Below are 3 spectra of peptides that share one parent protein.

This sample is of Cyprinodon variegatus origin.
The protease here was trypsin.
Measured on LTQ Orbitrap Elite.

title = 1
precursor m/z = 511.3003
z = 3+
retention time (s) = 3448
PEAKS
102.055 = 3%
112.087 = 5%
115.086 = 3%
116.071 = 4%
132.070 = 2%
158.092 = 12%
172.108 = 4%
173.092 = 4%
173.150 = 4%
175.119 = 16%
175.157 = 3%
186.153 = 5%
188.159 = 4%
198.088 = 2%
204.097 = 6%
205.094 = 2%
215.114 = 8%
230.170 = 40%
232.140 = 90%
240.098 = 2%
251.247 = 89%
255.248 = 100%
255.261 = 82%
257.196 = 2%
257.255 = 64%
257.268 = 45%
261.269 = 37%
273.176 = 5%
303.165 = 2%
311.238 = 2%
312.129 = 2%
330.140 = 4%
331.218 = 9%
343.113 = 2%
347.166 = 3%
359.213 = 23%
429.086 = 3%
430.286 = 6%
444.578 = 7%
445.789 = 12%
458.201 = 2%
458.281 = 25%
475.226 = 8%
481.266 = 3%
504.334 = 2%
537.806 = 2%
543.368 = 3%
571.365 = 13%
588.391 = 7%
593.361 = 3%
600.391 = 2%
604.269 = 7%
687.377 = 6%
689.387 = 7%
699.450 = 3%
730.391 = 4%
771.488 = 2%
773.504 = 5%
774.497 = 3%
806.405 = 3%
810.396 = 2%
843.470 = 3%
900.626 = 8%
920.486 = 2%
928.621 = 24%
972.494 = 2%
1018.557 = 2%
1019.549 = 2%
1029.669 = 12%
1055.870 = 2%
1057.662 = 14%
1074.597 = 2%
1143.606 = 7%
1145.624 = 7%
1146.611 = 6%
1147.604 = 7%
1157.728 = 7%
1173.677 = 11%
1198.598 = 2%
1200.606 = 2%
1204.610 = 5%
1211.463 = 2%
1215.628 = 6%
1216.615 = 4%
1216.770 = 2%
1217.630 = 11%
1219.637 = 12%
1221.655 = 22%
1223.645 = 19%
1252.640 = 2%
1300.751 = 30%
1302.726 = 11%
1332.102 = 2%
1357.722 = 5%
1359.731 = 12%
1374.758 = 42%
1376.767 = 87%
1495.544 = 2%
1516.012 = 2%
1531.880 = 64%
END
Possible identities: {"(+229.16)-EVLK(+229.16)EQDGR": "very high, 99%"}
Ions assigned: 102.06 [Imm-E], 112.09 [Imm-R-NH3], 158.09 [y1-NH3], 175.12 [y1], 215.11 [y2-NH3], 230.17 [intact tag], 232.14 [y2], 330.14 [y3-NH3], 331.22 [a1], 347.17 [y3], 359.21 [b1], 430.29 [a2], 458.20 [y4-NH3], 458.28 [b2], 475.23 [y4], 481.27 [y6++], 537.81 [y7++], 543.37 [a3], 571.37 [b3], 593.36 [b6++], 600.39 [int. LK(+229.16)E], 604.27 [y5], 730.39 [int. K(+229.16)EQD], 900.63 [a4], 928.62 [b4], 1029.67 [a5], 1057.66 [b5], 1173.68 [y8], 1300.75 [b7], 1531.88 [precursor]

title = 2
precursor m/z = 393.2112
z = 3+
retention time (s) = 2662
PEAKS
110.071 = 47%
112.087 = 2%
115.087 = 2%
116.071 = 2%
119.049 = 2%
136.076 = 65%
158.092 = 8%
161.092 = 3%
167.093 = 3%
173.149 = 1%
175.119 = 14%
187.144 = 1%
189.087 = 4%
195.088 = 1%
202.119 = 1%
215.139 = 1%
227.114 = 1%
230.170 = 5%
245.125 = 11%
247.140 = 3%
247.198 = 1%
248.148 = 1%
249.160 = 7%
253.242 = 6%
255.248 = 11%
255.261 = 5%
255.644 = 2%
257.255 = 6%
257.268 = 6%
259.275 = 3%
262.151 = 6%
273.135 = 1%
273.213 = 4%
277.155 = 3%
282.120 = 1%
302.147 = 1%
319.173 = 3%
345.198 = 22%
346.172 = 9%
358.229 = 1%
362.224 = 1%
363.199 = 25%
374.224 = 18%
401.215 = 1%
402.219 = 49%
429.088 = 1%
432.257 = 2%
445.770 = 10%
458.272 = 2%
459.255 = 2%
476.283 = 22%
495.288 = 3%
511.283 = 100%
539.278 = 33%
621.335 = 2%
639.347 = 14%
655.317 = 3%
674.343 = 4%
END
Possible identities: {"(+229.16)-DGHYITSR": "very high, 99%"}
Ions assigned: 110.07 [Imm-H], 112.09 [Imm-R-NH3], 136.08 [Imm-Y], 158.09 [y1-NH3], 161.09 [int. TS-CO], 167.09 [int. GH-CO], 175.12 [y1], 187.14 [int. IT-CO], 189.09 [int. TS], 195.09 [int. GH], 215.14 [int. IT], 230.17 [intact tag], 245.13 [y2-NH3], 249.16 [int. YI-CO], 262.15 [y2], 277.16 [int. YI], 345.20 [b1], 346.17 [y3-NH3], 363.20 [y3], 374.22 [a2], 402.22 [b2], 458.27 [y4-H2O], 459.26 [y4-NH3], 476.28 [y4], 511.28 [a3], 539.28 [b3], 621.34 [y5-H2O], 639.35 [y5]

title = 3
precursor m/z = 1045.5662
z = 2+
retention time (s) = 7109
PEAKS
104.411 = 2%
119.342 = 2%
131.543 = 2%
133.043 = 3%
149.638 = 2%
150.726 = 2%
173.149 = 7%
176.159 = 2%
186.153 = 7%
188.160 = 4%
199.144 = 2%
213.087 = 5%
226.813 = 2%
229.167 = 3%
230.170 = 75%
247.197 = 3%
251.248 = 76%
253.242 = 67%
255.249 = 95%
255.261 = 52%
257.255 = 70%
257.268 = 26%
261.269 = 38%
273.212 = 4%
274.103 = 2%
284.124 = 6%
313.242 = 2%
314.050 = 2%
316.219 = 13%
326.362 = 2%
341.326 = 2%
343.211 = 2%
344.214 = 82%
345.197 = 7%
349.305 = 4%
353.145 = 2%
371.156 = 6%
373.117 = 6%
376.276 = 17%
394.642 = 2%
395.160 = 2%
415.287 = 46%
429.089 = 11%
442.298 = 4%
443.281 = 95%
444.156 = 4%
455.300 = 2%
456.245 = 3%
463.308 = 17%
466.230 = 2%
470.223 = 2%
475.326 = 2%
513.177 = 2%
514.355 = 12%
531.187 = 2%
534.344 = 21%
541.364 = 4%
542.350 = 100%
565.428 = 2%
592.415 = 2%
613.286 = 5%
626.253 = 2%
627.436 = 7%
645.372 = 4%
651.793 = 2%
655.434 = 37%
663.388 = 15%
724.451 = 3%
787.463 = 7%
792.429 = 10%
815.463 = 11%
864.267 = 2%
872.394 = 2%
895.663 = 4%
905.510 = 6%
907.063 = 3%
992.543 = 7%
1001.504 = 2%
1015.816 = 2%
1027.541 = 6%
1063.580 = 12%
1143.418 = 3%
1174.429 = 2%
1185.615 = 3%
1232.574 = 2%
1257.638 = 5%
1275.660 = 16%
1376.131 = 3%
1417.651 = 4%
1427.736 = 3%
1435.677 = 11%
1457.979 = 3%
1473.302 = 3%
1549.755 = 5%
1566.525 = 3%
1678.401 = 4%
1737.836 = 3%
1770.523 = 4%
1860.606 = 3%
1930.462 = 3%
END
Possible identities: {"(+229.16)-NVVIC(+57.02)PDASLEEASK(+229.16)": "very high, 99%"}
Ions assigned: 133.04 [Imm-C(cam)], 199.14 [int. VV], 213.09 [int. PD], 230.17 [intact tag], 274.10 [int. DAS], 284.12 [int. PDA], 316.22 [a1], 344.21 [b1], 371.16 [int. PDAS], 373.12 [int. C(+57.02)PD], 376.28 [y1], 415.29 [a2], 443.28 [b2], 444.16 [int. C(+57.02)PDA], 463.31 [y2], 514.36 [a3], 534.34 [y3], 542.35 [b3], 613.29 [int. PDASLE], 627.44 [a4], 645.37 [y4-H2O], 655.43 [b4], 663.39 [y4], 787.46 [a5], 792.43 [y5], 815.46 [b5], 905.51 [y6], 992.54 [y7], 1027.54 [b7], 1063.58 [y8], 1185.62 [b9], 1257.64 [y10-H2O], 1275.66 [y10], 1427.74 [b11], 1435.68 [y11]

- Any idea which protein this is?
  protein deglycase (A0A3Q2CVU6).

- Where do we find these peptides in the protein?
  NVVICPDASLEEASK (49-63), EVLKEQDGR (90-98), DGHYITSR (149-156).

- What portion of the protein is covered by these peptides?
  A total of 32 of 189 residues (17%).